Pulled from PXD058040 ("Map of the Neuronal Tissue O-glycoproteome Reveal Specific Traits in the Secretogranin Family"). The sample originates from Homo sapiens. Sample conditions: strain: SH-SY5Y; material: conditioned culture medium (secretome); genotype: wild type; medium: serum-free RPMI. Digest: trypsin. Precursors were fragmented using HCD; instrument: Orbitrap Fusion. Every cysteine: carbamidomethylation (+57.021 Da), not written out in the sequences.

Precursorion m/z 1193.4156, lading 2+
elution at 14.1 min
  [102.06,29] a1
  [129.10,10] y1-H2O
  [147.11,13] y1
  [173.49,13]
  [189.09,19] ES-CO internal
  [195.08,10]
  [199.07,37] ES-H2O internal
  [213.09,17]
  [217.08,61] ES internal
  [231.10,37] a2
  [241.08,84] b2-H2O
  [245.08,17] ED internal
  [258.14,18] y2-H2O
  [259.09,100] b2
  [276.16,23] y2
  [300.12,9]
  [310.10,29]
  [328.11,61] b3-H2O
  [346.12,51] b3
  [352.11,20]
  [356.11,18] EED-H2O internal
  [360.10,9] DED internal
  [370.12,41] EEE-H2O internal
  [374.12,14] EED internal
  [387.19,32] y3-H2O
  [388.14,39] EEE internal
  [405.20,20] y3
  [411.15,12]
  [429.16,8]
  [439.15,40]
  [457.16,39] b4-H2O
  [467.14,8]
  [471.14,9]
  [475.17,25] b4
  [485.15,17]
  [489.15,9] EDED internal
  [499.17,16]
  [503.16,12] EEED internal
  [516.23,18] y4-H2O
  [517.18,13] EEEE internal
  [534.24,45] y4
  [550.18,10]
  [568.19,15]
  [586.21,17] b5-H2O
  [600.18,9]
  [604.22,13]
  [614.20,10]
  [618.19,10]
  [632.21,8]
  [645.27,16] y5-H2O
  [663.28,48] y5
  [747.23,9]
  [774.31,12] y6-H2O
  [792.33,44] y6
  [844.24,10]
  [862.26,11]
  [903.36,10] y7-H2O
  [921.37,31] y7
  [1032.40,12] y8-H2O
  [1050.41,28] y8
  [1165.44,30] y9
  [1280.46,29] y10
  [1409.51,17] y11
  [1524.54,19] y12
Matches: {"EESEEEEDEDDEEEEEEEK": 0.99}
Calculated mass: 2384.8147 Da
Precursor mass error: +0.8 ppm
Share of listed intensity explained: 79%
Bond coverage: 15 of 18
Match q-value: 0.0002
Protein's organism: Homo sapiens
Stretches of unproven order: none